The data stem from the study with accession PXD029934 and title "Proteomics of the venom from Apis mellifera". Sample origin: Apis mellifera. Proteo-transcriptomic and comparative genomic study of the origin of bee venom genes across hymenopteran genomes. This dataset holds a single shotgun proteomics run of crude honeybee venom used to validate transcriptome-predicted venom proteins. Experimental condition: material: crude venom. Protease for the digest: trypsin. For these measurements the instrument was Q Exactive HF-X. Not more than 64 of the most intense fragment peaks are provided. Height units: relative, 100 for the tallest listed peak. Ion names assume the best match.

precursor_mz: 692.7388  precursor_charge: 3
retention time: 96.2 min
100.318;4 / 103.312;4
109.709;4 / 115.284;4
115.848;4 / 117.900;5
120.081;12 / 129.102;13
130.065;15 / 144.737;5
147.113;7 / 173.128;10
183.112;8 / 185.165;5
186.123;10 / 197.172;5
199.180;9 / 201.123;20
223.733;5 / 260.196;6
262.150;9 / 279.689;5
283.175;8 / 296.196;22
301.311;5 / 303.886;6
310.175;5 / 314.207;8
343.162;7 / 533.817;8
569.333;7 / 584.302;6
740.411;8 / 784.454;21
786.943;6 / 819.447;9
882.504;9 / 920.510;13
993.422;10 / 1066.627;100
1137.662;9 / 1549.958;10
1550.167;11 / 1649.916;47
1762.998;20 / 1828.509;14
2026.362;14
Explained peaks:
129.102 → y1-H2O
147.113 → y1
173.128 → a2
183.112 → b2-H2O
186.123 → int(GK)
201.123 → b2
260.196 → y2
283.175 → int(PGK)
296.196 → b3-H2O
314.207 → b3
343.162 → int(LND)
533.817 → y10++
569.333 → y11++
740.411 → y14++
784.454 → y7
1066.627 → y10
1137.662 → y11
1649.916 → y16
1762.998 → y17
Sequence: ISLLGLNDLAPGKPVQAEIK (high)
Chemical formula: C94H162N24O28
Calculated monoisotopic mass: 2075.1990 Da
Mass error: -2.2 ppm
Bonds covered: 9 of 19
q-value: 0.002
From protein: Aconitate hydratase, mitochondrial (408446, A0A7M7R2P2)
Observed mass: 2075.195 Da